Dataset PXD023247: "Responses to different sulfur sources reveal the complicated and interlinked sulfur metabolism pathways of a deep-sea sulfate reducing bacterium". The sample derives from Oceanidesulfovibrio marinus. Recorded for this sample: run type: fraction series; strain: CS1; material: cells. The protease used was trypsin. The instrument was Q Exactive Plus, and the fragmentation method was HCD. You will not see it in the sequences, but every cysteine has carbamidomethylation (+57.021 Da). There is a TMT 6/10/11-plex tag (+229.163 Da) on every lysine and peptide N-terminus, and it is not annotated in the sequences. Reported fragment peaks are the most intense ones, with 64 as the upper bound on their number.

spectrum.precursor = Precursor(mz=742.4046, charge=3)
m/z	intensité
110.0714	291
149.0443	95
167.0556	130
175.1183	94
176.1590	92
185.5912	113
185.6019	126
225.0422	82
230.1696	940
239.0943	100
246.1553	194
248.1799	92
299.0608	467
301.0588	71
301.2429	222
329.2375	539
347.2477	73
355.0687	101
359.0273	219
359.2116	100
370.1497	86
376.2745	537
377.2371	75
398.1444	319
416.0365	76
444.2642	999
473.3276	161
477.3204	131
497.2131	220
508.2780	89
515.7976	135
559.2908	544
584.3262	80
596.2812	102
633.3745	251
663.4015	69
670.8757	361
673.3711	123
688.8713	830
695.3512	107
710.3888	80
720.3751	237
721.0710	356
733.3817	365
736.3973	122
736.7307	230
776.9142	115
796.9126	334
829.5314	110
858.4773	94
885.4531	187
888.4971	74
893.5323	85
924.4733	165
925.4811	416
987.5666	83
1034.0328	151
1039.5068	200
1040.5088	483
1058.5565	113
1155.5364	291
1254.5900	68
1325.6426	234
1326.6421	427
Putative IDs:
  AETVLDAEHHGLTM[Oxidation]VK 90%
Mods: oxidation on M14
Chemical formula: C91[13C]8H163N23[15N]2O30S
Monoisotopic mass: 2224.1927 Da
Intensity explained: 22%
Bond coverage: 6 of 15
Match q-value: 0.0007
Stretches of unproven order: A1-D6, A7-E8, L12-V15
Fragment annotation: 230.1696: whole tag, 376.2745: y1, 721.0710: p-CH4SO+++, 110.0714: imm. H, 736.7307: p-NH3+++, 515.7976: y7++, 736.3973: p-H2O+++, 1058.5565: b8, 829.5314: y6-CH4SO, 695.3512: b11++, 858.4773: b6, 893.5323: y6, 584.3262: y8++